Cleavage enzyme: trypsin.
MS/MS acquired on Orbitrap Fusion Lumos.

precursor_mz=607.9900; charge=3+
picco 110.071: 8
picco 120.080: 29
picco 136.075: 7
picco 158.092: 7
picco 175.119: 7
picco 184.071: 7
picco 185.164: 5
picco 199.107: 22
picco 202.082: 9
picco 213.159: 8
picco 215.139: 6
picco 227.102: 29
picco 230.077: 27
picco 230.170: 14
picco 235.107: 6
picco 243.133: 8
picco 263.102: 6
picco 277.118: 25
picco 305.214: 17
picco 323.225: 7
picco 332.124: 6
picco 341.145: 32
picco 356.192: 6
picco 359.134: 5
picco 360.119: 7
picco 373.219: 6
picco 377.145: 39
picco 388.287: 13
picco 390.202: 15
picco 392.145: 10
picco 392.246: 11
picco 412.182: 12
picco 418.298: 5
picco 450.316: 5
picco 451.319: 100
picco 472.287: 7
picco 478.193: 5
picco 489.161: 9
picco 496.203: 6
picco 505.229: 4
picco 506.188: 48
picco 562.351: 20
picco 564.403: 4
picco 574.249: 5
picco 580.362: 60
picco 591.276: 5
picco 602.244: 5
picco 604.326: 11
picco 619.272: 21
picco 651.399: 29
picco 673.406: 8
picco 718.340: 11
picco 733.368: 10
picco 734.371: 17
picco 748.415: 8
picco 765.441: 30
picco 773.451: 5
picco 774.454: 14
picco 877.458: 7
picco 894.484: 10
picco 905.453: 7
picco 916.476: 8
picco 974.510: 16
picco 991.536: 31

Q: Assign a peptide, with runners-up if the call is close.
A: {"NDFEIVLPENAEK[TMTpro]": 0.99}

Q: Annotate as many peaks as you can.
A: 451.319: y1 | 580.362: y2 | 506.188: b4 | 377.145: b3 | 341.145: internal-PEN | 991.536: y6 | 765.441: y4 | 651.399: y3 | 227.102: internal-PE | 120.080: imm. F | 230.077: b2 | 277.118: internal-FE | 199.107: internal-PE-CO | 619.272: b5 | 562.351: y2-H2O | 305.214: whole tag | 974.510: y6-NH3 | 390.202: internal-FEI | 412.182: internal-PENA | 718.340: b6 | 894.484: y5 | 392.145: internal-DFE | 202.082: a2 | 489.161: b4-NH3 | 243.133: internal-EI | 213.159: internal-IV | 748.415: y4-NH3 | 877.458: y5-NH3 | 360.119: b3-NH3 | 263.102: internal-DF | 235.107: internal-DF-CO | 215.139: internal-EI-CO | 602.244: b5-NH3 | 478.193: a4 | 185.164: internal-IV-CO | 591.276: a5 | 359.134: b3-H2O | 505.229: internal-DFEI

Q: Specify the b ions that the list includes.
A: b2, b3, b4, b5 and b6.